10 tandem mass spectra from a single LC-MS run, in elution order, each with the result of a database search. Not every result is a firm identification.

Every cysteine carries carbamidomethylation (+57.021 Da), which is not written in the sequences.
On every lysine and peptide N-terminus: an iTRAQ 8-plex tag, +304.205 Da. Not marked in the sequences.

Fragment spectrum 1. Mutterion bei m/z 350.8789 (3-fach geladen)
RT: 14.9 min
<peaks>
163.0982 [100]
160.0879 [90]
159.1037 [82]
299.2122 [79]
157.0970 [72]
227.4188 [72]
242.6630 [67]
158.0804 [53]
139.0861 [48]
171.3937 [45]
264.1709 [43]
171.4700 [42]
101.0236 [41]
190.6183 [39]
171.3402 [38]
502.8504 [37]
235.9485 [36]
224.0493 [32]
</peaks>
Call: unidentified

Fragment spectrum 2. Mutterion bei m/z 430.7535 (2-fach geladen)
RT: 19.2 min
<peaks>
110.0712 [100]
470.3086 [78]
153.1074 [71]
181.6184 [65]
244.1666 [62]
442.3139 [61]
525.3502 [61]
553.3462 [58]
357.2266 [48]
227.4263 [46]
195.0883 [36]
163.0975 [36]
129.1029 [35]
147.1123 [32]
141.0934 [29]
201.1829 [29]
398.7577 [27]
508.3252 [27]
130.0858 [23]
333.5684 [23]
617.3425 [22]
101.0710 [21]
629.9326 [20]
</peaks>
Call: no confident match

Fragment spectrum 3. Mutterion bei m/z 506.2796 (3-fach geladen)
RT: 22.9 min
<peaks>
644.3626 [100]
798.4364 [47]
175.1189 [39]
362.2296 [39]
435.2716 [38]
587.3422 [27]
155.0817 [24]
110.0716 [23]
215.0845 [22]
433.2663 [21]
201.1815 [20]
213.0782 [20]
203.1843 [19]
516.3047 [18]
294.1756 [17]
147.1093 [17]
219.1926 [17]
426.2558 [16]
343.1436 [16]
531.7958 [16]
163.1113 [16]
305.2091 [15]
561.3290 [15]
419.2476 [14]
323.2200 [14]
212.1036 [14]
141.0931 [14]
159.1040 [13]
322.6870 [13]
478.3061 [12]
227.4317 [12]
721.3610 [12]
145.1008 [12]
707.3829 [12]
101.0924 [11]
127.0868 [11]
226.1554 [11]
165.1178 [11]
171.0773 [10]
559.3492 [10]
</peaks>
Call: no confident match

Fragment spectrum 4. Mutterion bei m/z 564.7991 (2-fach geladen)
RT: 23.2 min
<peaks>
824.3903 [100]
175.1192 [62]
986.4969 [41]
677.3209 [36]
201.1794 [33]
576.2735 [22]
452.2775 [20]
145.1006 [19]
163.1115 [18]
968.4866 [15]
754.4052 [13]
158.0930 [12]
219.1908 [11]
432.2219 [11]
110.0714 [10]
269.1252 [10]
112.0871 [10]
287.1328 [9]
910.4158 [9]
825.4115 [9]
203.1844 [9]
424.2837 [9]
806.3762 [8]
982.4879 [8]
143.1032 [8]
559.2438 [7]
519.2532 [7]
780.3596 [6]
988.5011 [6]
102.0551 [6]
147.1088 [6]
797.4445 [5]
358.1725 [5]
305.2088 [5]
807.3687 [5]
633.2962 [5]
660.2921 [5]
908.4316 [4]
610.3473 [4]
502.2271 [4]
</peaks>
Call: FTGSEQR (leaning)
Annotated peaks:
<peaks>
824.3903 [100] unknown
175.1192 [62] y1
986.4969 [41] unknown
677.3209 [36] y6
201.1794 [33] unknown
576.2735 [22] y5
452.2775 [20] b1
145.1006 [19] unknown
163.1115 [18] unknown
968.4866 [15] unknown
754.4052 [13] unknown
158.0930 [12] y1-NH3
219.1908 [11] unknown
432.2219 [11] y3
110.0714 [10] unknown
269.1252 [10] unknown
112.0871 [10] immonium R-NH3
287.1328 [9] unknown
910.4158 [9] unknown
825.4115 [9] unknown
203.1844 [9] unknown
424.2837 [9] a1
806.3762 [8] unknown
982.4879 [8] unknown
143.1032 [8] unknown
559.2438 [7] y5-NH3
519.2532 [7] y4
780.3596 [6] unknown
988.5011 [6] unknown
102.0551 [6] immonium E
147.1088 [6] unknown
797.4445 [5] unknown
358.1725 [5] unknown
305.2088 [5] unknown
807.3687 [5] unknown
633.2962 [5] unknown
660.2921 [5] y6-NH3
908.4316 [4] unknown
610.3473 [4] b3
502.2271 [4] y4-NH3
</peaks>

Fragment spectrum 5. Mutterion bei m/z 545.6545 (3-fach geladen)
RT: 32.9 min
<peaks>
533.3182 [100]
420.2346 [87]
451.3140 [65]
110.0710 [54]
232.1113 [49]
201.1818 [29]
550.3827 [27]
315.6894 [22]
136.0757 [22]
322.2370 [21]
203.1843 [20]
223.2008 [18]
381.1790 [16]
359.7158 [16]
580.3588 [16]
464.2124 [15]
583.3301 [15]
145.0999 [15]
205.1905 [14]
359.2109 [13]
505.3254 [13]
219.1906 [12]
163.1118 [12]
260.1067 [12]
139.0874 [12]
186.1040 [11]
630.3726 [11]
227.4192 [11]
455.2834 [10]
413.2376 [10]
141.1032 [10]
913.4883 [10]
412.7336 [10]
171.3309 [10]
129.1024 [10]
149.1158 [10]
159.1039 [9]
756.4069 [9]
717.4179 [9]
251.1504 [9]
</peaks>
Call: DLPPADTAVK (fairly confident)
Modified residues: only the fixed ones
Mass error: -5.1 ppm
Protein: glutathione transferase (LOC102178383, A0A452E7A4)
Annotated peaks:
<peaks>
533.3182 [100] b2
420.2346 [87] b1
451.3140 [65] y1
110.0710 [54] unknown
232.1113 [49] unknown
201.1818 [29] unknown
550.3827 [27] y2
315.6894 [22] unknown
136.0757 [22] unknown
322.2370 [21] unknown
203.1843 [20] unknown
223.2008 [18] unknown
381.1790 [16] unknown
359.7158 [16] unknown
580.3588 [16] unknown
464.2124 [15] unknown
583.3301 [15] unknown
145.0999 [15] unknown
205.1905 [14] unknown
359.2109 [13] unknown
505.3254 [13] a2
219.1906 [12] unknown
163.1118 [12] unknown
260.1067 [12] unknown
139.0874 [12] unknown
186.1040 [11] unknown
630.3726 [11] b3
227.4192 [11] unknown
455.2834 [10] unknown
413.2376 [10] unknown
141.1032 [10] unknown
913.4883 [10] b6
412.7336 [10] unknown
171.3309 [10] unknown
129.1024 [10] unknown
149.1158 [10] unknown
159.1039 [9] unknown
756.4069 [9] unknown
717.4179 [9] unknown
251.1504 [9] unknown
</peaks>

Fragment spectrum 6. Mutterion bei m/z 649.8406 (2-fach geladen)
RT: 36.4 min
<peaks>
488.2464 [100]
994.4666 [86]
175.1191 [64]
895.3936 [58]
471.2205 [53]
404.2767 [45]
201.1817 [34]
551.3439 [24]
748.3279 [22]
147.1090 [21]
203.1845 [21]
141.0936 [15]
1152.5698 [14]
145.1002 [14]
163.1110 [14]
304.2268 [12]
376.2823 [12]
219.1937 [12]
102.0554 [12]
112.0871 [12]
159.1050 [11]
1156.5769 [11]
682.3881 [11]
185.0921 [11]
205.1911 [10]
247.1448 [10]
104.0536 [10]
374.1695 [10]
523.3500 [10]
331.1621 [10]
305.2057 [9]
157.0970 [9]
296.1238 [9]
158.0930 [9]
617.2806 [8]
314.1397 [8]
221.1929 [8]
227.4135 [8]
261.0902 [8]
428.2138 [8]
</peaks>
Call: VFMEPSER (leaning)
Annotated peaks:
<peaks>
488.2464 [100] y4
994.4666 [86] unknown
175.1191 [64] y1
895.3936 [58] y7
471.2205 [53] y4-NH3
404.2767 [45] b1
201.1817 [34] unknown
551.3439 [24] b2
748.3279 [22] y6
147.1090 [21] unknown
203.1845 [21] unknown
141.0936 [15] unknown
1152.5698 [14] unknown
145.1002 [14] unknown
163.1110 [14] unknown
304.2268 [12] unknown
376.2823 [12] a1
219.1937 [12] unknown
102.0554 [12] immonium E
112.0871 [12] immonium R-NH3
159.1050 [11] unknown
1156.5769 [11] unknown
682.3881 [11] b3
185.0921 [11] int(PS)
205.1911 [10] unknown
247.1448 [10] unknown
104.0536 [10] immonium M
374.1695 [10] y3-NH3
523.3500 [10] a2
331.1621 [10] unknown
305.2057 [9] unknown
157.0970 [9] int(PS-CO)
296.1238 [9] unknown
158.0930 [9] y1-NH3
617.2806 [8] y5
314.1397 [8] unknown
221.1929 [8] unknown
227.4135 [8] unknown
261.0902 [8] int(ME)
428.2138 [8] unknown
</peaks>

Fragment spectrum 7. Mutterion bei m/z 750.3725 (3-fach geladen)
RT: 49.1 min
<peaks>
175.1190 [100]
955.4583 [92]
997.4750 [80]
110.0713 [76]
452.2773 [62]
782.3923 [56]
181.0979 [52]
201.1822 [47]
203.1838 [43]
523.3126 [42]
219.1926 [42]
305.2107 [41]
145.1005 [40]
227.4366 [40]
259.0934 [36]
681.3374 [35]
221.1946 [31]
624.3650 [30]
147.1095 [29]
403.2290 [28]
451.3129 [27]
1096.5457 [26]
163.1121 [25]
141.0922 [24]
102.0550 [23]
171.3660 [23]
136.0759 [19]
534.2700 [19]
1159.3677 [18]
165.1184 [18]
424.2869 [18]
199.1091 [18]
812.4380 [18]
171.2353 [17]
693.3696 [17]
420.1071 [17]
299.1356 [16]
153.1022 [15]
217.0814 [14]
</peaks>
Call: FATSEDPTVSQTFMLDR (confident)
Modified residues: only the fixed ones
Mass error: -1.4 ppm
Protein: Ral transcription factor IIIC subunit 4 (GTF3C4, A0A452DTM0)
Annotated peaks:
<peaks>
175.1190 [100] y1
955.4583 [92] b6
997.4750 [80] y8
110.0713 [76] unknown
452.2773 [62] b1
782.3923 [56] y6
181.0979 [52] int(PT-H2O)
201.1822 [47] unknown
203.1838 [43] unknown
523.3126 [42] b2
219.1926 [42] unknown
305.2107 [41] tag ion
145.1005 [40] unknown
227.4366 [40] unknown
259.0934 [36] unknown
681.3374 [35] y5
221.1946 [31] unknown
624.3650 [30] b3
147.1095 [29] unknown
403.2290 [28] y3
451.3129 [27] unknown
1096.5457 [26] y9
163.1121 [25] unknown
141.0922 [24] unknown
102.0550 [23] immonium E
171.3660 [23] unknown
136.0759 [19] unknown
534.2700 [19] y4
1159.3677 [18] unknown
165.1184 [18] unknown
424.2869 [18] a1
199.1091 [18] int(PT)
812.4380 [18] unknown
171.2353 [17] unknown
693.3696 [17] unknown
420.1071 [17] unknown
299.1356 [16] unknown
153.1022 [15] unknown
217.0814 [14] int(SE)
</peaks>

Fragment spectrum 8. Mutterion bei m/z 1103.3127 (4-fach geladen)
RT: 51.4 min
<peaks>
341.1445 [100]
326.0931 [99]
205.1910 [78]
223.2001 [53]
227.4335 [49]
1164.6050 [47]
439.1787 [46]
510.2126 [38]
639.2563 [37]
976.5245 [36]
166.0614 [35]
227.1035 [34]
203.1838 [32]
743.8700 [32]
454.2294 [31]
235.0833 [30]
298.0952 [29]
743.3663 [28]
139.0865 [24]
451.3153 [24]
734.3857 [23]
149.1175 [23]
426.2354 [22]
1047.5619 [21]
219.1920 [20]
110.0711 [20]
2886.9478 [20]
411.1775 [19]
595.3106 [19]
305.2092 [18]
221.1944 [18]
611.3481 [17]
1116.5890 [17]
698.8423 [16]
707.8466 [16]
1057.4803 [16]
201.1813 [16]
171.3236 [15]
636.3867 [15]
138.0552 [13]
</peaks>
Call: no peptide assigned

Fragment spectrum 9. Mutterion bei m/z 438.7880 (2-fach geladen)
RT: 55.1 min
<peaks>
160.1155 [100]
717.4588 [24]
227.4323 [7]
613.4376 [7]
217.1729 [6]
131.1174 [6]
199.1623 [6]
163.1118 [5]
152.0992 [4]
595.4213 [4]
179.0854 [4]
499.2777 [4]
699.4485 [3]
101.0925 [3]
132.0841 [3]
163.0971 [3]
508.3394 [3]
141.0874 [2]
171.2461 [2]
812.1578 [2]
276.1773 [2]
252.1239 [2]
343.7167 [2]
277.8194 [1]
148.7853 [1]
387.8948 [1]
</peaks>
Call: unidentified

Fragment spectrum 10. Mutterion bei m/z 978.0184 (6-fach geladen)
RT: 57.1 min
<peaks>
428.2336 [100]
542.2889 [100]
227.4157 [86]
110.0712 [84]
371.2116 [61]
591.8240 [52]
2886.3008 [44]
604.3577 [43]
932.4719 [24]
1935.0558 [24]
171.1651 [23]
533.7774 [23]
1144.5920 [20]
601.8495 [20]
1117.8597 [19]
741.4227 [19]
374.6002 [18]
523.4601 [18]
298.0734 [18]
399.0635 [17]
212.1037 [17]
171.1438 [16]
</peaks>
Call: unknown

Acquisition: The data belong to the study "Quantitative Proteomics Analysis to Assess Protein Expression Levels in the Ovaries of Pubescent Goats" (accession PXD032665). The biological source of the sample is Capra hircus. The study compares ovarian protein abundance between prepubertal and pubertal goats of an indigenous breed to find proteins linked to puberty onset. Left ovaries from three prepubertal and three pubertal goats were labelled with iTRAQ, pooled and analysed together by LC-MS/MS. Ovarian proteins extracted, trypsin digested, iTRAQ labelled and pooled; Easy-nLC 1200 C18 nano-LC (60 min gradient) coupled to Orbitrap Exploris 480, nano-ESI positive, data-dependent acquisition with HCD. Conditions of this sample: strain: Anhui white goat; material: ovary; itraq mix: prepubertal and pubertal ovaries. The protease here was trypsin.